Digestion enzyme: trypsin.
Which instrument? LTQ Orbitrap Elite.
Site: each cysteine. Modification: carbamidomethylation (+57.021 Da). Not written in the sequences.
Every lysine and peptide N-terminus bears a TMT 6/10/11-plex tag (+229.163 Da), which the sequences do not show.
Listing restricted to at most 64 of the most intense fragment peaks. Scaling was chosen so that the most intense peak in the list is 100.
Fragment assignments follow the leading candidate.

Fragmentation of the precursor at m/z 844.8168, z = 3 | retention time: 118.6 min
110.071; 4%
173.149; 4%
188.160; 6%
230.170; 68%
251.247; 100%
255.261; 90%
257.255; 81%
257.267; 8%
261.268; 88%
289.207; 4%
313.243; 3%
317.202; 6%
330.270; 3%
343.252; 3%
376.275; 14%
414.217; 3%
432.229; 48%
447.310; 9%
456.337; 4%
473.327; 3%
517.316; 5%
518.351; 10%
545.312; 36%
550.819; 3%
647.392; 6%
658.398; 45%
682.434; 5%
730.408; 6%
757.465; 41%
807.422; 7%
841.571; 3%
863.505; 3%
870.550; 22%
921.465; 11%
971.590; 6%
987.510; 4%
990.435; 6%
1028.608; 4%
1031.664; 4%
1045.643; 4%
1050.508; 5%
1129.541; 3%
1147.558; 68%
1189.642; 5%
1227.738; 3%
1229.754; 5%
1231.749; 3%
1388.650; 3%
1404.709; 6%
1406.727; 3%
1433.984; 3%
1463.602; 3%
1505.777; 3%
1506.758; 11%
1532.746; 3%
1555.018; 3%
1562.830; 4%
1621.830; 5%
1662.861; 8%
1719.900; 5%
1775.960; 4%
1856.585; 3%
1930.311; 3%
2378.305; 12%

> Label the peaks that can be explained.
230.17 (tag ion); 289.21 (a1); 317.20 (b1); 376.28 (y1); 414.22 (b2-H2O); 432.23 (b2); 447.31 (y2); 517.32 (a3); 518.35 (y3); 545.31 (b3); 647.39 (y4); 658.40 (b4); 757.47 (b5); 807.42 (y5); 863.51 (b12++); 870.55 (b6); 921.47 (y6); 971.59 (b7); 1028.61 (b8); 1050.51 (y7); 1129.54 (y8-H2O); 1147.56 (y8); 1775.96 (y12)

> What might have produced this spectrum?
SDIIVITGKPENCEAAK
Probability: 99%

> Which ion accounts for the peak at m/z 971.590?
The peak at m/z 971.590 is assigned to b7, which represents the first 7 residues (SDIIVIT), charge 1+.